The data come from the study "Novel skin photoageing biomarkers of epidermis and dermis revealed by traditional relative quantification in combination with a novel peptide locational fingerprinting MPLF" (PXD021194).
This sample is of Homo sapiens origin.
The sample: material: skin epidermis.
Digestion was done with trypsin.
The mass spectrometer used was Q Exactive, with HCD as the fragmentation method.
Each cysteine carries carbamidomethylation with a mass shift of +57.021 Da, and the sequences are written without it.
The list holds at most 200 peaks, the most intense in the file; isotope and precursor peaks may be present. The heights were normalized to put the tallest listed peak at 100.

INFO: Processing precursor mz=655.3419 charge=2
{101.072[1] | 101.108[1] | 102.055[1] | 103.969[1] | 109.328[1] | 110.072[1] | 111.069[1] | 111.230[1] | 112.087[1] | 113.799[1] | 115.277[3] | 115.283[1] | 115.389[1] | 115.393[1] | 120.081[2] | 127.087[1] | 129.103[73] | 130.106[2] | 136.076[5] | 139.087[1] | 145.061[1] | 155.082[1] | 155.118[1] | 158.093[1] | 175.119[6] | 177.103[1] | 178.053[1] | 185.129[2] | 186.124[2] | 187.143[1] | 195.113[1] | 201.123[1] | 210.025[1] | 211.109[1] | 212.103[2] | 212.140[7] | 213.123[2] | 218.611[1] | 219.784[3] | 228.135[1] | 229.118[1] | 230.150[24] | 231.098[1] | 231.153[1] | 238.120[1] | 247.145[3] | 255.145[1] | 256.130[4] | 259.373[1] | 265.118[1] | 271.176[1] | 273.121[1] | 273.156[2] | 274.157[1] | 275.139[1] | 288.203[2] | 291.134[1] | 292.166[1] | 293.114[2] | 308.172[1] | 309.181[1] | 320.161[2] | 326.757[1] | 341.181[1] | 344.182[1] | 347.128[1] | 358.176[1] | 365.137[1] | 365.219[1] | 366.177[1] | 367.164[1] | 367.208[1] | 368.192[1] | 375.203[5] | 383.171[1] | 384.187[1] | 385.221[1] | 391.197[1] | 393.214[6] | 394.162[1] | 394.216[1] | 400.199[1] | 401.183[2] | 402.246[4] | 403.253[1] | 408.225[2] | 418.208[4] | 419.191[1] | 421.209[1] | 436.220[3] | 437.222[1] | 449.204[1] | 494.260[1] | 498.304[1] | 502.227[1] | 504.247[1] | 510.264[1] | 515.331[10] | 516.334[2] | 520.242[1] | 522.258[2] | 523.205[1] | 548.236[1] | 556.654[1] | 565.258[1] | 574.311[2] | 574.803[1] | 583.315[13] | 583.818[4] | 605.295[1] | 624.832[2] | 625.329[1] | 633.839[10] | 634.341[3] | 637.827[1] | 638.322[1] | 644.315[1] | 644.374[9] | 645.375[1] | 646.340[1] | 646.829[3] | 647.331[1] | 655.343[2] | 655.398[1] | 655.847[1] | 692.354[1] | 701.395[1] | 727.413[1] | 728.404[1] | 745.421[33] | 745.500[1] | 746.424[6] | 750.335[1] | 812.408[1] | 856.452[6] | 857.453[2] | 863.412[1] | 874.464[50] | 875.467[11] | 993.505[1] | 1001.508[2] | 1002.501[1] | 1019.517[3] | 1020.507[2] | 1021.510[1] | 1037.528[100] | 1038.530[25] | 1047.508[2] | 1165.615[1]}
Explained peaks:
| m/z | ion |
|---|---|
| 1037.528 | y8 |
| 874.464 | y7 |
| 745.421 | y6 |
| 1038.530 | y8 M+1 |
| 583.315 | y9^2 |
| 875.467 | y7 M+1 |
| 515.331 | y4 |
| 644.374 | y5 |
| 856.452 | y7-H2O |
| 746.424 | y6 M+1 |
| 175.119 | y1 |
| 136.076 | imm. Y |
| 418.208 | b3-H2O |
| 402.246 | y3 |
| 256.130 | b2-NH3 |
| 583.818 | y9^2 M+1 |
| 1019.517 | y8-H2O |
| 436.220 | b3 |
| 646.829 | precursor-NH3^2 |
| 857.453 | y7-H2O M+1 |
| 273.156 | b2 |
| 293.114 | internal YE |
| 288.203 | y2 |
| 1020.507 | y8-NH3 |
| 522.258 | internal KYET |
| 574.311 | y9-H2O^2 |
| 408.225 | a3 |
| 655.343 | precursor^2 |
| 516.334 | y4 M+1 |
| 574.803 | y9-NH3^2 |
| 145.061 | b1 |
| 385.221 | y3-NH3 |
| 727.413 | y6-H2O |
| 645.375 | y5 M+1 |
| 255.145 | b2-H2O |
| 1165.615 | y9 |
| 228.135 | internal LN |
| 292.166 | internal KY |
| 647.331 | precursor-NH3^2 M+1 |
| 274.157 | b2 M+1 |
| 158.093 | y1-NH3 |
| 419.191 | b3-NH3 |
| 565.258 | b4 |
| 421.209 | internal KYE |
| 548.236 | b4-NH3 |
| 112.087 | imm. R-NH3 |
| 231.098 | internal ET |
| 394.162 | internal YET |
| 265.118 | internal YE-CO |
| 498.304 | y4-NH3 |
| 646.340 | precursor-H2O^2 |
| 655.847 | precursor^2 M+1 |
| 403.253 | y3 M+1 |
| 271.176 | y2-NH3 |
| 344.182 | internal TEL |
| 523.205 | internal YETE |
| 510.264 | y8-H2O^2 |
| 101.108 | imm. K |
| 1021.510 | y8-NH3 M+1 |
| 102.055 | imm. E |
| 437.222 | b3 M+1 |
Peptide call: [+43.0058]-TKYETELNLR
How sure: high
Mods: carbamylation on the N-terminus
Calculated mass: 1308.6674 Da
Mass error: +1.4 ppm
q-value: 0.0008
Protein match: Keratin, type I cytoskeletal 14 (KRT14, P02533)
Position in protein: 202-211
Taxon: Homo sapiens
Measured neutral mass: 1308.669 Da
Order taken from the database: none